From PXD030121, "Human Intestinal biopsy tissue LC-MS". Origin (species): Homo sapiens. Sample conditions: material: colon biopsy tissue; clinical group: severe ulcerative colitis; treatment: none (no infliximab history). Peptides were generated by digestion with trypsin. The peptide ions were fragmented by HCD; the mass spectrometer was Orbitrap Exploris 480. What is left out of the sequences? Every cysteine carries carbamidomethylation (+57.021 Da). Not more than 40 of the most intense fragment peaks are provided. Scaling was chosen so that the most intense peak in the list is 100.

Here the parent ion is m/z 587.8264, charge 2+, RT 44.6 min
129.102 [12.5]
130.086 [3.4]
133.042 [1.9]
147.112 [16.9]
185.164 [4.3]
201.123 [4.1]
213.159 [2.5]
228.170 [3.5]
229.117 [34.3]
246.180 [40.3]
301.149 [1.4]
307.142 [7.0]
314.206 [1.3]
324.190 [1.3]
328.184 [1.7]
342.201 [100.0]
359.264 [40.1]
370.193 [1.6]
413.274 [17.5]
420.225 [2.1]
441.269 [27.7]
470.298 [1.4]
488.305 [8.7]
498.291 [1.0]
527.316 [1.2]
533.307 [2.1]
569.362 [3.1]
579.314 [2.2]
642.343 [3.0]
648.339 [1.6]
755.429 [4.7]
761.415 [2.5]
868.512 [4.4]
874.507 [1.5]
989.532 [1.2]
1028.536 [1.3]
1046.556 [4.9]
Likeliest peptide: KGDIIDIICK
Probability correct: 0.99
Mass error: -3.8 ppm | Backbone bonds with an ion: 9 of 9 | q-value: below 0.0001 | Source protein: SAM domain-containing protein SAMSN-1 (SAMSN1, Q9NSI8) | Protein positions: 188-197
Explained peaks:
m/z 129.102: y1-H2O
m/z 130.086: y1-NH3
m/z 133.042: immonium C(cam)
m/z 147.112: y1
m/z 301.149: b3
m/z 307.142: y2
m/z 420.225: y3
m/z 527.316: b5
m/z 533.307: y4
m/z 579.314: parent-NH3++
m/z 642.343: b6
m/z 648.339: y5
m/z 755.429: b7
m/z 761.415: y6
m/z 868.512: b8
m/z 874.507: y7
m/z 989.532: y8
m/z 1028.536: b9
m/z 1046.556: y9